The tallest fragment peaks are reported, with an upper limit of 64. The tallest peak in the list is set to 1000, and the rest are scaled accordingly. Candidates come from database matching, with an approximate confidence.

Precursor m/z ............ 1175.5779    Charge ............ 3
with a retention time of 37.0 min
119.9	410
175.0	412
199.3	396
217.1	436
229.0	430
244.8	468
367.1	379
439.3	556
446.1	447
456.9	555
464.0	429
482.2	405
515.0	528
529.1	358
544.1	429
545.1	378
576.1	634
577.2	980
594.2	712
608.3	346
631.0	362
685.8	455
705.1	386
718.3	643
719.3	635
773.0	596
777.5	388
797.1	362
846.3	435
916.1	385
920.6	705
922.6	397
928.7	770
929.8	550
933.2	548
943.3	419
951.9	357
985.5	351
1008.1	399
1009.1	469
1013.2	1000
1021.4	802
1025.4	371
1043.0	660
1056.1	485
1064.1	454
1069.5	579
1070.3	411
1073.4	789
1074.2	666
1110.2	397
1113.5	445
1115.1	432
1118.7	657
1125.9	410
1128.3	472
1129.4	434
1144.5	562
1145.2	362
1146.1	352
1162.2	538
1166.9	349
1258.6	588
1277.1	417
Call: QHNTLPFWGNESSMNLNALILANIQSSSYFK
Confidence: fairly high, 90%
Elemental formula: C158H238N42O48S; Precursor error: -2.1 ppm; Share of listed intensity explained: 15%; Residues whose order the peaks leave open: Q1-L5, P6-A18, N23-I24, S28-K31
Peak annotations:
y4 544.1
y6 +SS 718.3
y7 +Q 846.3
y9 +NI 1073.4
y10 +A 1144.5
b5 594.2
b18++ 1021.4
immonium F 119.9

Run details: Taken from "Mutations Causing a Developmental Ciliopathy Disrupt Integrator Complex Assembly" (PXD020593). The study covers Drosophila melanogaster and Homo sapiens. Sample conditions: strain: S2. Digest: trypsin. MS used: Orbitrap Fusion. Fragment m/z values are accurate only to about 0.5.